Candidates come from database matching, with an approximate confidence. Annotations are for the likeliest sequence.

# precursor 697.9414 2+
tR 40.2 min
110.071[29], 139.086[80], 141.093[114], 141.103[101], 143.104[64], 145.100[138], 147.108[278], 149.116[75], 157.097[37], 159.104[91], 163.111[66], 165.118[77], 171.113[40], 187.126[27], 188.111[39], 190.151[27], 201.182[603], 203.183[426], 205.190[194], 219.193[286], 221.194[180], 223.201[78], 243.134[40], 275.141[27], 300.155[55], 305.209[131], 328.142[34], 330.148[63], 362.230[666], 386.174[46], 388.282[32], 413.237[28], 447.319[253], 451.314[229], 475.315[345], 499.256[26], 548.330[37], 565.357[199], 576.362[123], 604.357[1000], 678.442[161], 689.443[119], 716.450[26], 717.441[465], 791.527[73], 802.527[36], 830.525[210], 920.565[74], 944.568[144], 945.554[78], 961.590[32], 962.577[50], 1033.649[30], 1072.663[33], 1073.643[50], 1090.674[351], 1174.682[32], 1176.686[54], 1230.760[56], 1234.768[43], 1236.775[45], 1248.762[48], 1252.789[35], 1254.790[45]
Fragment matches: 451.314: y1 +K(itraq8); 565.357: y2 +N; 678.442: y3 +L; 791.527: y4 +I; 920.565: y5 +E; 1033.649: y6 +I; 362.230: b1 +(itraq8)-G; 475.315: b2 +I; 604.357: b3 +E; 717.441: b4 +I; 830.525: b5 +L; 944.568: b6 +N; 548.330: y2-17; 447.319: a2; 576.362: a3; 689.443: a4; 802.527: a5; 243.134: int IE; 305.209: tag ion
Candidate: (itraq8)-GIEILNK(itraq8)
Match confidence: 99%
Theoretical neutral mass: 1393.8754 Da
Share of listed intensity explained: 50%
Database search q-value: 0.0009
Neutral mass: 1393.868 Da
Order taken from the database: none

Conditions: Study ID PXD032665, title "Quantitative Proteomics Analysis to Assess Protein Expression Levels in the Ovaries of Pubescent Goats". The material is from Capra hircus. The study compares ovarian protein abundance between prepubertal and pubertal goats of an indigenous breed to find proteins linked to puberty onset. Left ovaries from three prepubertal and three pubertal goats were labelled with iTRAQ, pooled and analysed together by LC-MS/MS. Recorded for this sample: strain: Anhui white goat; material: ovary; itraq mix: prepubertal and pubertal ovaries. Protein digestion was performed with trypsin. Instrument | Q Exactive HF.